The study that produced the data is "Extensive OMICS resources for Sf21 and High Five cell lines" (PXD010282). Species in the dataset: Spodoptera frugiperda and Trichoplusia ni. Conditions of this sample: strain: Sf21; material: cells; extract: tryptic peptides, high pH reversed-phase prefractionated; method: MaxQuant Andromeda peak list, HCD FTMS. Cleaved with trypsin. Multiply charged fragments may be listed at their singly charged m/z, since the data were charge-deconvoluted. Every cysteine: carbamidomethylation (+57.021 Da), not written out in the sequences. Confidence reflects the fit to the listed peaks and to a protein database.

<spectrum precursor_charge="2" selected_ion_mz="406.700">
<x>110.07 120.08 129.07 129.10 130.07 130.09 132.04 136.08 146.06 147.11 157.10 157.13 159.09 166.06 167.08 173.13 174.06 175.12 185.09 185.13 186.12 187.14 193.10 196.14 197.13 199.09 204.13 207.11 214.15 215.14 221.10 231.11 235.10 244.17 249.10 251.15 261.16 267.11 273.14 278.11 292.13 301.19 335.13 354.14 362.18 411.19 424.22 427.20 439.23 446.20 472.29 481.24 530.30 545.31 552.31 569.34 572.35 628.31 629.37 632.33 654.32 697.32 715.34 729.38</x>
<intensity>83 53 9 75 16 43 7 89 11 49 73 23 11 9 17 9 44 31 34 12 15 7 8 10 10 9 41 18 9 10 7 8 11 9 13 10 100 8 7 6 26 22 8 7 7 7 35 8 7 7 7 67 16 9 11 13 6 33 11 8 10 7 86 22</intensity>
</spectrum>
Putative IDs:
1) PSFGYGGK, probability 0.99
Molecular formula: C38H53N9O11
Calculated mass: 811.3865 Da
Matched intensity: 58%
Backbone bonds with an ion: 7 of 7
Measured neutral mass: 811.385 Da
Order not shown by the fragments: none
Explained peaks: Imm-F at 120.08; y1-H2O at 129.10; y1-NH3 at 130.09; Imm-Y at 136.08; y1 at 147.11; a2 at 157.10; b2-H2O at 167.08; b2 at 185.09; y2-H2O at 186.12; y2 at 204.13; y3 at 261.16; int(GYG) at 278.11; int(SFG) at 292.13; y4 at 424.22; y5 at 481.24; y6 at 628.31; y7 at 715.34